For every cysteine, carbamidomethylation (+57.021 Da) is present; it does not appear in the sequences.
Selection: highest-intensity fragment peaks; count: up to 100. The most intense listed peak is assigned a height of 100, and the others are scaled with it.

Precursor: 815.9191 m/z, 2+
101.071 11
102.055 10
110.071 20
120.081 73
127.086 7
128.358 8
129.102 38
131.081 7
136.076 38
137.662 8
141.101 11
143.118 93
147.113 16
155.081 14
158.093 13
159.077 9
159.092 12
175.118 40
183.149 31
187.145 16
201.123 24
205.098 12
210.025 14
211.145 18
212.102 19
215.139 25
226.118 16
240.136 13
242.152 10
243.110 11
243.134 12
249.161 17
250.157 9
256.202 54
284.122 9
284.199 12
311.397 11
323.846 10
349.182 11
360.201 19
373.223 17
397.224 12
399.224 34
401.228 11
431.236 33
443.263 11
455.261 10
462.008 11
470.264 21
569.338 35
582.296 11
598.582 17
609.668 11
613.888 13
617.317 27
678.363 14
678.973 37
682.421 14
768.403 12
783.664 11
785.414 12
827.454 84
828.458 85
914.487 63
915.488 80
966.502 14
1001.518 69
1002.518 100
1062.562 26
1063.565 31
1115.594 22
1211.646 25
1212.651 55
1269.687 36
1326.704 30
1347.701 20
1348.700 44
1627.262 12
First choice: GTFGGPLSSPLWAQGR 0.99
Elemental formula: C74H111N21O21 | Monoisotopic mass: 1629.8263 Da | Intensity explained: 31% | Bonds covered: 9 of 15 | Neutral mass: 1629.824 Da
Explained peaks: y1 +R at 175.118 | y3 +QG at 360.201 | y4 +A at 431.236 | y5 +W at 617.317 | y7 +PL at 827.454 | y8 +S at 914.487 | y9 +S at 1001.518 | y11 +PL at 1211.646 | b2 +GT at 159.077 | y1-NH3 at 158.093 | a2 at 131.081 | internal GGP at 212.102 | internal PLW at 397.224 | Imm-Q at 101.071 | Imm-F at 120.081 | Imm-W at 159.092 | y7 M+1 at 828.458

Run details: The analysed material came from Mus musculus. Experimental condition: material: keratinocytes; genotype: Cre-inducible TurboID-MAP3K1 transgenic. Proteins were digested with trypsin. Recorded with HCD fragmentation (instrument: Orbitrap Eclipse).